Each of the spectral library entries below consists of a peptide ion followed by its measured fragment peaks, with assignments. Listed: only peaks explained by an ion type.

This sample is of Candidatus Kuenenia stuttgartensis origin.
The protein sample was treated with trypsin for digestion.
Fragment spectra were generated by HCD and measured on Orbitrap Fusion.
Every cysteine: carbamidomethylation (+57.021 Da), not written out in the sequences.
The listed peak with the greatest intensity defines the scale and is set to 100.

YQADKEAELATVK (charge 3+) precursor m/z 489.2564
129.10=32 [y1-H2O] 130.09=10 [y1-NH3] 136.08=100 [Imm-Y] 147.11=19 [y1] 244.13=4 [DK internal] 246.18=8 [y2] 275.10=6 [b2-NH3] 292.13=11 [b2]
347.23=9 [y3] 418.27=10 [y4] 444.21=6 [ADKE internal] 494.79=9 [y9 2+] 531.35=10 [y5] 587.82=12 [y11 2+] 642.85=9 [y12-H2O 2+] 643.34=19 [y12-NH3 2+]
660.40=10 [y6] 731.43=21 [y7] 860.48=17 [y8]
Certainty: 0.99